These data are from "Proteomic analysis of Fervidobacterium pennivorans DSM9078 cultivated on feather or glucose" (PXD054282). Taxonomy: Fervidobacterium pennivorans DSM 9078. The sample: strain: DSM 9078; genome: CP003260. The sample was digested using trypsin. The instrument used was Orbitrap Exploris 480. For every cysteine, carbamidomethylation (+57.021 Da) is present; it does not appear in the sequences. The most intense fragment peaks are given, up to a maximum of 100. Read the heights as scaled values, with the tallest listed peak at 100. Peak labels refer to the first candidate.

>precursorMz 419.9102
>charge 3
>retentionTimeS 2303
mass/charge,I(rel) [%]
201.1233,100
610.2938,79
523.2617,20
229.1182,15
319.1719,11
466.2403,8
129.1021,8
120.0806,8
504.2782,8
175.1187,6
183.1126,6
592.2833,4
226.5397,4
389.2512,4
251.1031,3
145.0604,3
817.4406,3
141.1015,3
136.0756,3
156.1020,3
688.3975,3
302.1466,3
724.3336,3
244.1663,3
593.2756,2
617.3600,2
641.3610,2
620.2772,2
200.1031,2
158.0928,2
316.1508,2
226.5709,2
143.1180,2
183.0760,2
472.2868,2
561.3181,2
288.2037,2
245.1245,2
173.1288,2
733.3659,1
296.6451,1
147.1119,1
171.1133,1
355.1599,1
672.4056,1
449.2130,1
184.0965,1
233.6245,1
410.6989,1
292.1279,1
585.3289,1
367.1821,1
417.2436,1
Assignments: y1 (175.1187); y2 (288.2037); y3 (389.2512); y4 (504.2782); y5 (617.3600); y6 (688.3975); y7 (817.4406); b2 (200.1031); b6 (641.3610); y1-17 (158.0928); y10-17^2 (585.3289); b2-17 (183.0760)
Putative peptide: AQLKEAIDTIR (prob. 90%)
PTMs: none; Elemental formula: C54H96N16O18; Precursor mass error: -0.1 ppm; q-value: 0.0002; Organism: Fervidobacterium pennivorans; Observed mass: 1256.709 Da; Stretches of unproven order: A1-Q2, L3-K4